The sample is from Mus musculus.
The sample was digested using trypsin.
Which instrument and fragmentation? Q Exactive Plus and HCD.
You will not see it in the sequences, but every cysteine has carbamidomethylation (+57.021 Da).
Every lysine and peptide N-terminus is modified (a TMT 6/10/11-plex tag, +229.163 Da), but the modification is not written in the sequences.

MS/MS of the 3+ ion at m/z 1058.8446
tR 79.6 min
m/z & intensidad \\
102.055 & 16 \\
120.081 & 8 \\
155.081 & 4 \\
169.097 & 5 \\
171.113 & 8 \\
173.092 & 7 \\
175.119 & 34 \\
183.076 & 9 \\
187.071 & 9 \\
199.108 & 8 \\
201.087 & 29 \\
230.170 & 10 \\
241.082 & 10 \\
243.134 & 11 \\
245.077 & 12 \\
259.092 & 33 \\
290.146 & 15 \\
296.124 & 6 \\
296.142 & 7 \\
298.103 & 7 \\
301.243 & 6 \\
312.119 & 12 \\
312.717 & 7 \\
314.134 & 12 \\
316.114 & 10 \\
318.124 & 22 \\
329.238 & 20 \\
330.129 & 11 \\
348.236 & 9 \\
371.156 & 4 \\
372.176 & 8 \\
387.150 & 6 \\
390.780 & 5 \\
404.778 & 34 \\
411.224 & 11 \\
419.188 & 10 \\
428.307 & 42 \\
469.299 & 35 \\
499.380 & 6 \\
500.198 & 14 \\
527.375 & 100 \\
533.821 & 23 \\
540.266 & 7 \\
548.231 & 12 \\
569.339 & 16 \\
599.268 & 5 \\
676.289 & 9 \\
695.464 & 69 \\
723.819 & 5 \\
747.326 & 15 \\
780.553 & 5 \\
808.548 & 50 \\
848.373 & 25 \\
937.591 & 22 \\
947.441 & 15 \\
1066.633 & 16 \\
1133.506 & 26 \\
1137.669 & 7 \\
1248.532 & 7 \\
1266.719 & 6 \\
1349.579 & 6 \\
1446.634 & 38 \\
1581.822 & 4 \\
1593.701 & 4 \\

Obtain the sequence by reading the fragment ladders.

Precursor m/z 1058.8446, charge 3+, neutral mass 3173.512 Da.

The y-ion series, read from the C-terminus, with a start of 19.018 (water plus a proton):
y1 175.119: +156.101 = R
y2 290.146: +115.027 = D
y3 419.188: +129.042 = E
y4 548.231: +129.043 = E
y5 676.289: +128.058 = Q
y6 747.326: +71.037 = A
y7 848.373: +101.047 = T
y8 947.441: +99.068 = V
y? 1133.506: +186.065 = a gap (could be W, or A + D, or E + G, in either order)
y? 1248.532: +115.026 = D
y? 1349.579: +101.047 = T
y? 1446.634: +97.055 = P
y? 1593.701: +147.067 = F
From the last y ion to the intact peptide (MH+): 1580.82 = a stretch that the mass alone does not identify

b ions in order from the N-terminus, measured from a proton (1.007):
b1 329.238: +328.231 = V with the terminal +229.16
b2 428.307: +99.069 = V
b3 527.375: +99.068 = V
b5 695.464: +168.089 = a gap (could be A + P, in either order)
b6 808.548: +113.084 = L/I
b7 937.591: +129.043 = E
b8 1066.633: +129.042 = E
b9 1137.669: +71.036 = A
b10 1266.719: +129.050 = E
b? 1581.822: +315.103 = a gap (could be E + W, in either order)

What the steps support is VVV[168.089 Da]LEEAE[315.103 Da]FPTD[186.065 Da]VTAQEEDR; they leave the rest open. I and L are not distinguished.

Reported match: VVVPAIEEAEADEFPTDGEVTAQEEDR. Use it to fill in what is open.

168.089 Da is PA, whose residues add up to 168.090.
315.103 Da is ADE, whose residues add up to 315.107.
186.065 Da is GE, whose residues add up to 186.064.
The peptide's calculated mass is 3173.509 Da.

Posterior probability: 0.99
Interpreted peaks:
175.119  y1
290.146  y2
419.188  y3
548.231  y4
676.289  y5
747.326  y6
848.373  y7
947.441  y8
1133.506  y10
1248.532  y11
1349.579  y12
1446.634  y13
723.819  y13^2+
1593.701  y14
329.238  b1
428.307  b2
527.375  b3
695.464  b5
808.548  b6
937.591  b7
1066.633  b8
1137.669  b9
1266.719  b10
1581.822  b13
301.243  a1
499.380  a3
780.553  a6
155.081  int. TA-H2O
169.097  int. PA
171.113  int. PT-CO
173.092  int. TA
183.076  int. EA-H2O
187.071  int. AD
199.108  int. PT
201.087  int. EA
241.082  int. EE-H2O
243.134  int. IE
245.077  int. DE
259.092  int. EE
296.124  int. PTD-H2O
298.103  int. EAD-H2O
312.119  int. EEA-H2O
314.134  int. PTD
316.114  int. EAD
330.129  int. EEA
371.156  int. PTDG
372.176  int. IEE
387.150  int. QEE
411.224  int. PAIE
500.198  int. PTDGE
540.266  int. PAIEE
599.268  int. PTDGEV
102.055  imm E
120.081  imm F
230.170  whole tag